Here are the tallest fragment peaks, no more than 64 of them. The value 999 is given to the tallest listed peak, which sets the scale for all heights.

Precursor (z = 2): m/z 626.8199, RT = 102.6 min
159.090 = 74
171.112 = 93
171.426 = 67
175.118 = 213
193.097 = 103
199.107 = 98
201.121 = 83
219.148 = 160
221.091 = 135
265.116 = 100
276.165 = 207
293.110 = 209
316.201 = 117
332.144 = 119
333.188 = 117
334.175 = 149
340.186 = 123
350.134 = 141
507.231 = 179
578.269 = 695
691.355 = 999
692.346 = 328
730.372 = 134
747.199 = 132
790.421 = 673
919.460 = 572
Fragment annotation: 175.118 = y1 +R, 333.188 = y3 +SA, 507.231 = y4 +C(+71.04), 578.269 = y5 +A, 691.355 = y6 +I, 790.421 = y7 +V, 919.460 = y8 +E, 171.112 = b2 +LG, 334.175 = b3 +Y, 193.097 = int. GY-28, 221.091 = int. GY, 265.116 = int. YE-28, 293.110 = int. YE, 350.134 = int. GYE
Proposed peptide: LGYEVIAC(+71.04)SAR (probable)
Error: -2.3 ppm
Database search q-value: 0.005
Measured neutral mass: 1251.625 Da
Stretches of unproven order: L1-G2, S9-A10

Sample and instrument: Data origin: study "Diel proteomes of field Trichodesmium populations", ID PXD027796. Enzyme used for proteolysis: trypsin. The measurements were made on Q Exactive HF.